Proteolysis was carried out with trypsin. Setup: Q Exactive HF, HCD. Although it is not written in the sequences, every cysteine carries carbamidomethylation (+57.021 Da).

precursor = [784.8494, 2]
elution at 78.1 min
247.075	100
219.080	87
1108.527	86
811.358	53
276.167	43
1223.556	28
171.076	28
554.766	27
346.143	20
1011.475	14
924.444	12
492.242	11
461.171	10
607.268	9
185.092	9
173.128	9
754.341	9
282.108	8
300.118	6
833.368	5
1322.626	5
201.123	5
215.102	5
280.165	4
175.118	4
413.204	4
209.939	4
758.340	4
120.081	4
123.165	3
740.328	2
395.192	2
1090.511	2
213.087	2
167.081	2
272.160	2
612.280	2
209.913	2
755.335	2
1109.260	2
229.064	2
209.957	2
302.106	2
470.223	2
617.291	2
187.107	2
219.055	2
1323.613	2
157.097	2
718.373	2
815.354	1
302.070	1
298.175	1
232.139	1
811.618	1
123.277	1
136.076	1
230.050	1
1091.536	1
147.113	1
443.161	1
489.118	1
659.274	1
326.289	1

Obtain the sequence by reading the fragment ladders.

The neutral mass calculated from the precursor m/z 784.8494 and charge 2+ is 1567.684 Da.

y ions in order from the C-terminus, measured from water plus a proton (19.018):
y1 175.118: +156.100 = R
y2 276.167: +101.049 = T
y4 492.242: +216.075 = maybe D + T, or E + S; order not shown
y5 607.268: +115.026 = D
y6 754.341: +147.073 = F
y7 811.358: +57.017 = G
y8 924.444: +113.086 = L/I
y9 1011.475: +87.031 = S
y10 1108.527: +97.052 = P
y11 1223.556: +115.029 = D
y12 1322.626: +99.070 = V
Taking the last y ion from MH+ leaves 246.07 = maybe D + M; order not shown

b ladder as read from the N-terminus, with a proton (1.007) as the base:
b2 247.075: +246.068 = maybe D + M; order not shown
b3 346.143: +99.068 = V
b4 461.171: +115.028 = D
b 758.340: +297.169 = a gap that this step does not resolve
b 815.354: +57.014 = G

Combined: [246.068 Da]VDPSLGFD[216.075 Da]TR. These steps give only the mass of each gap. I and L are not distinguished.

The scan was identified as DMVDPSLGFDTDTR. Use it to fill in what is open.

DM accounts for the 246.068 gap (calc. 246.067).
TD accounts for the 216.075 gap (calc. 216.075).
Its calculated mass is 1567.682 Da, and the precursor gives 1567.684.

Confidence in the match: 0.99
Peak annotations:
ion	m/z
y1	175.118
y2	276.167
y4	492.242
y5	607.268
y6	754.341
y7	811.358
y8	924.444
y9	1011.475
y10	1108.527
y10(2+)	554.766
y11	1223.556
y11(2+)	612.280
y12	1322.626
b2	247.075
b3	346.143
b4	461.171
b7	758.340
b8	815.354
y10-H2O	1090.511
b2-H2O	229.064
b4-H2O	443.161
b7-H2O	740.328
a2	219.080
internal PS-CO	157.097
internal PS-H2O	167.081
internal SL-CO	173.128
internal PS	185.092
internal VD-CO	187.107
internal SL	201.123
internal DP	213.087
internal VD	215.102
internal PSL-H2O	280.165
internal DPS-H2O	282.108
internal PSL	298.175
internal DPS	300.118
internal DPSL	413.204
internal PSLGFD	617.291
F immonium	120.081